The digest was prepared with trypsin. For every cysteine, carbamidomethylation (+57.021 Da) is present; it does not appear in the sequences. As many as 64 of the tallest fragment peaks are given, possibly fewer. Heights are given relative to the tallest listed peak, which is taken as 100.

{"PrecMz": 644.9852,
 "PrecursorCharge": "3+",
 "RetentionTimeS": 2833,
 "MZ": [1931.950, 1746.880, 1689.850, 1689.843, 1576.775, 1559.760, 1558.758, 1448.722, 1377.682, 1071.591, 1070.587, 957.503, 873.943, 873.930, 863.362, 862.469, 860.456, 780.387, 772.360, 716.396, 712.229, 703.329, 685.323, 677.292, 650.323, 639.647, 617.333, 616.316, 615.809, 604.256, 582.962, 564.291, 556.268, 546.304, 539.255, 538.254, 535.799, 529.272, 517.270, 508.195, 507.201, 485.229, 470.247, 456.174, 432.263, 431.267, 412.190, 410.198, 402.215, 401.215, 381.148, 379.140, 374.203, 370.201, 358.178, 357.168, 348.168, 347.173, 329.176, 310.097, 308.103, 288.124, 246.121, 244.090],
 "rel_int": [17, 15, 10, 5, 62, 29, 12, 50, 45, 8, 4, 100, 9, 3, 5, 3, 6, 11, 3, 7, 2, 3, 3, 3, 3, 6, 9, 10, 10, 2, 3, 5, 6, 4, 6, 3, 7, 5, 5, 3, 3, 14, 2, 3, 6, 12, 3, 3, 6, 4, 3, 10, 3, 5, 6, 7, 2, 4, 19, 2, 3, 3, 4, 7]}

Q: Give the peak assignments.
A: [(431.267, "y3 +QRK"), (546.304, "y4 +D"), (617.333, "y5 +A"), (716.396, "y6 +V"), (402.215, "y7++ +S"), (860.456, "y8 +G"), (957.503, "y9 +P"), (1070.587, "y10 +I"), (535.799, "y10++"), (615.809, "y11++ +C"), (1377.682, "y12 +F"), (1448.722, "y13 +A"), (1576.775, "y14 +Q"), (1689.850, "y15 +L"), (1746.880, "y16 +G"), (873.943, "y16++"), (582.962, "y16+++"), (244.090, "b3 +GEG"), (357.168, "b4 +L"), (485.229, "b5 +Q"), (556.268, "b6 +A"), (703.329, "b7 +F"), (863.362, "b8 +C"), (529.272, "y4-NH3"), (470.247, "y9-H2O++"), (1558.758, "y14-H2O"), (1559.760, "y14-NH3"), (780.387, "y14-NH3++"), (538.254, "b6-H2O"), (685.323, "b7-H2O"), (308.103, "internal-FC"), (379.140, "internal-AFC"), (507.201, "internal-QAFC"), (616.316, "y11++ isotope")]

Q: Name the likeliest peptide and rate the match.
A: GEGLQAFCIPGSVADQRK
P(correct): 0.99
Lower-ranked matches: -